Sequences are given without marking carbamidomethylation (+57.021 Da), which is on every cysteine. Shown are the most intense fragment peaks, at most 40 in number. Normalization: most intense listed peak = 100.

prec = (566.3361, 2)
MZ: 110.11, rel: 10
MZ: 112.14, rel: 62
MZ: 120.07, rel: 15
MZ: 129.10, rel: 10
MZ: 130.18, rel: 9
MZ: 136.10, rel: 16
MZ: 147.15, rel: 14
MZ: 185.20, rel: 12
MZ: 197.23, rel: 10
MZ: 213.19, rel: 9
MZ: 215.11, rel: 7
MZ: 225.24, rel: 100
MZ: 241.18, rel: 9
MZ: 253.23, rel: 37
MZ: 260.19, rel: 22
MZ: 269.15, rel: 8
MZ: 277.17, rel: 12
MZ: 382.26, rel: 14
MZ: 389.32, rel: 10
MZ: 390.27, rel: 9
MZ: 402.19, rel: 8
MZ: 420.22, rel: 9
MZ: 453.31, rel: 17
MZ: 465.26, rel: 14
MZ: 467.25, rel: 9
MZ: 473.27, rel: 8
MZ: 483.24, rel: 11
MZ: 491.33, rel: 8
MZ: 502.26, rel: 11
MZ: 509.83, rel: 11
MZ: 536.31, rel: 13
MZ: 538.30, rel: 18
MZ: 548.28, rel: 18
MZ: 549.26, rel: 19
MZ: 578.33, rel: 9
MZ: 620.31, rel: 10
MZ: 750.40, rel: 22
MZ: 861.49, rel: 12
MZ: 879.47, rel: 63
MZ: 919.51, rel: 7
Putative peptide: [Delta:H(2)C(2)]-ILETLFEIK, probability 80% / something unlisted, probability 20%
Ions assigned:
y1+	147.15
y2+	260.19
y3+	389.32
y4+	536.31
y6+	750.40
y7+	879.47
b2+	253.23
b3+	382.26
b4+	483.24
y1-H2O+	129.10
y7-H2O+	861.49
b4-H2O+	465.26
b5-H2O+	578.33
a1+	112.14
a2+	225.24
imm F	120.07

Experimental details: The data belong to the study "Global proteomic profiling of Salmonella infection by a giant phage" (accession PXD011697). The sample: organism: Salmonella enterica serovar Typhimurium; material: cells; medium: M9CA medium with glucose. Proteolysis: trypsin. Recorded on Orbitrap Fusion Lumos. MS2 resolution: low (0.5 m/z tolerance).